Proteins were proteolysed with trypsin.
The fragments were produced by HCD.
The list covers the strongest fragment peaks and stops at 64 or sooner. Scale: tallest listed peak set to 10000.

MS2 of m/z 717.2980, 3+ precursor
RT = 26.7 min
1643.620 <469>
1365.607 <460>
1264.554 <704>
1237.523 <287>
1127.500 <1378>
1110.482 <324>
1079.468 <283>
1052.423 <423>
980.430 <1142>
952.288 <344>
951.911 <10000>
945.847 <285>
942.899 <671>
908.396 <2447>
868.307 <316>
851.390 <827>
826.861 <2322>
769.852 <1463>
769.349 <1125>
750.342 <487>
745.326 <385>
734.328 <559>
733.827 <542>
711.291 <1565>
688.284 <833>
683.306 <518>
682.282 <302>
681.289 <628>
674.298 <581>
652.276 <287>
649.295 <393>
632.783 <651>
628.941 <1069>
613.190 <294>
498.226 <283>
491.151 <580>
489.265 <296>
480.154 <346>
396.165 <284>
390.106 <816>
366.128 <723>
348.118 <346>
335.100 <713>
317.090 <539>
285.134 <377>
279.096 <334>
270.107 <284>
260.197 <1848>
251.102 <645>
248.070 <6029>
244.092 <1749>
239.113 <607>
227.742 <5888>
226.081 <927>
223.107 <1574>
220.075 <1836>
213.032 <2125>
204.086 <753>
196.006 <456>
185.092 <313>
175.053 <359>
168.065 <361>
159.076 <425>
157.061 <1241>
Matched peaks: y2 (260.197), y4 (489.265), y5 (649.295), y6 (750.342), y7 (851.390), y8 (980.430), y9 (1127.500), y10 (1264.554), y10++ (632.783), y11 (1365.607), y11++ (683.306), y12++ (733.827), y13++ (769.349), y14++ (826.861), y15++ (908.396), y16++ (951.911), y17+++ (688.284), b2 (248.070), b3 (335.100), b5 (613.190), b16++ (945.847), y9-NH3 (1110.482), y11-H2O++ (674.298), y16-H2O++ (942.899), b3-H2O (317.090), b4-H2O (480.154), b8-H2O (868.307), a2 (220.075), precursor-H2O+++ (711.291), int SY-CO (223.107), int TH (239.113), int SY (251.102), int YD (279.096), int HF (285.134), int SYD-H2O (348.118), int SYD (366.128), int C[Carbamidomethyl]ND (390.106), int TC[Carbamidomethyl]ND (491.151), y12++ 13C (734.328), y13++ 13C (769.852)
Peptide call: SC[Carbamidomethyl]SYDATTHFETTC[Carbamidomethyl]NDIK
Confidence: 99%
Also possible: nothing close
PTMs: carbamidomethylation on C2 and carbamidomethylation on C14
Formula: C88H132N24O35S2
Calculated mass: 2148.8728 Da
Error: -0.3 ppm